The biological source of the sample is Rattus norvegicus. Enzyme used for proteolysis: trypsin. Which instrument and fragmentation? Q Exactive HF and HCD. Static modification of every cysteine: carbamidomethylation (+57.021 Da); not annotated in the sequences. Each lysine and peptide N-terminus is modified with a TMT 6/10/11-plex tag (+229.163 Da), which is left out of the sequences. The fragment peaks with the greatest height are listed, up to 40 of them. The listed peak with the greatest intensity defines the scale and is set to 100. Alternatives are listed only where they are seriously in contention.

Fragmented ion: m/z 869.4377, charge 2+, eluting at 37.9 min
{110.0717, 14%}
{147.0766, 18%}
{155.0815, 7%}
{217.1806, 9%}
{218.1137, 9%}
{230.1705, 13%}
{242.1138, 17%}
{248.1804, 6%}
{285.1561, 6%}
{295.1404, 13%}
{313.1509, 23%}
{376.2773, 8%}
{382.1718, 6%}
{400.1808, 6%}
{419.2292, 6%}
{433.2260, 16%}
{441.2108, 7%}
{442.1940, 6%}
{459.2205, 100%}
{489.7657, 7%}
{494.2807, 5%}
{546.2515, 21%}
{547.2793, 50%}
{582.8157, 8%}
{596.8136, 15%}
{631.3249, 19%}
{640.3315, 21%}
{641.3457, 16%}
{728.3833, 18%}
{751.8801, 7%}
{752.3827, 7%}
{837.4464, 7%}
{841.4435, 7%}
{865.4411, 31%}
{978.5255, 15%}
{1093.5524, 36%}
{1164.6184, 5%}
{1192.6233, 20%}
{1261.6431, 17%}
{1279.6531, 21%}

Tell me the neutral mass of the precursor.
Evaluating 2 × (m/z − 1.00728) gives 1736.861 Da.

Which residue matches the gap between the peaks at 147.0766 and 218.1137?
The residue matching the gap of 71.0371 is alanine (A), residue mass 71.0371.

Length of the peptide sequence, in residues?
It contains 14 residues.

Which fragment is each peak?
[(110.0717, "immonium H"), (147.0766, "y1"), (155.0815, "PG internal"), (218.1137, "y2"), (230.1705, "whole tag"), (242.1138, "SPG internal"), (313.1509, "PGSA internal"), (441.2108, "y5-H2O"), (442.1940, "y5-NH3"), (459.2205, "y5"), (494.2807, "b2"), (546.2515, "y6"), (547.2793, "b7²⁺"), (596.8136, "b8²⁺"), (631.3249, "b9-H2O²⁺"), (640.3315, "b9²⁺"), (641.3457, "b3"), (728.3833, "b4"), (751.8801, "b12-H2O²⁺"), (752.3827, "b12-H2O²⁺ M+1"), (837.4464, "a5"), (865.4411, "b5"), (978.5255, "b6"), (1093.5524, "b7"), (1164.6184, "a8"), (1192.6233, "b8"), (1261.6431, "b9-H2O"), (1279.6531, "b9")]

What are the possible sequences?
- TYFSHIDVSPGSAQ | near certain, 99%

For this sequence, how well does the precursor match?
The calculated m/z comes out at 869.4359, for an error of +2.1 ppm.

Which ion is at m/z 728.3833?
Ion b4 is the peak at m/z 728.3833: the first 4 residues (TYFS), charge 1+.

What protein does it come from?
Hemoglobin subunit alpha-1/2 (Hba1, P01946), residues 42 to 55; the same sequence is also encoded elsewhere (other genes: 5).